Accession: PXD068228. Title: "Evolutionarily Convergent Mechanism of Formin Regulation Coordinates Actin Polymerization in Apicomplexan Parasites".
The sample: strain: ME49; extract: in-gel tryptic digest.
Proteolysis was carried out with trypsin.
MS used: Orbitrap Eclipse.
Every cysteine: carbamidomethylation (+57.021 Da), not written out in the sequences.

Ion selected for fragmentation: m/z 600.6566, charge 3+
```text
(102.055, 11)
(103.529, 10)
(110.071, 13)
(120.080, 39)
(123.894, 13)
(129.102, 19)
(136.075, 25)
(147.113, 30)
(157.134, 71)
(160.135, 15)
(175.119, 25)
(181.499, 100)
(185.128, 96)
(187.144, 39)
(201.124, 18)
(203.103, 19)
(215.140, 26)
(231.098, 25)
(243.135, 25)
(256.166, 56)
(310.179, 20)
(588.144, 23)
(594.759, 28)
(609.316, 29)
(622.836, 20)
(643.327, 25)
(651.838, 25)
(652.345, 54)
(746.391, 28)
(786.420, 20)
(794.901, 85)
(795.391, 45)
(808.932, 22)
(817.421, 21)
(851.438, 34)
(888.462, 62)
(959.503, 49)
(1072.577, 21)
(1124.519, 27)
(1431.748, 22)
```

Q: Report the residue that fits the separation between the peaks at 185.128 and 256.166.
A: Peak-to-peak difference 71.038; matches alanine (A), residue mass 71.037.

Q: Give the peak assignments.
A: {"y1 +K": 147.113, "y2 +Y": 310.179, "y5 +AEV": 609.316, "y6 +H": 746.391, "y7 +A": 817.421, "y8 +A": 888.462, "y9 +A": 959.503, "y10 +L": 1072.577, "y12^2 +TE": 651.838, "b2 +LA": 185.128, "b3 +A": 256.166, "y1-H2O": 129.102, "y12-NH3^2": 643.327, "b13-H2O^2": 622.836, "a2": 157.134, "int(ET-CO)": 203.103, "int(LE-CO)": 215.140, "int(ET)": 231.098, "int(LE)": 243.135, "Imm-E": 102.055, "Imm-H": 110.071, "Imm-Y": 136.075}

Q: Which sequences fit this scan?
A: LAALETELAAAHAEVYK
Confidence: 0.99

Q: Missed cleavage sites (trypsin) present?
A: No missed cleavages.

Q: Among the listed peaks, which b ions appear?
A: b2 and b3.

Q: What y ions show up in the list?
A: y1, y2, y5, y6, y7, y8, y9, y10 and y12.

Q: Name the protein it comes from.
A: Uncharacterized protein (TGME49_209280, S8FEX8), residues 1234 to 1250.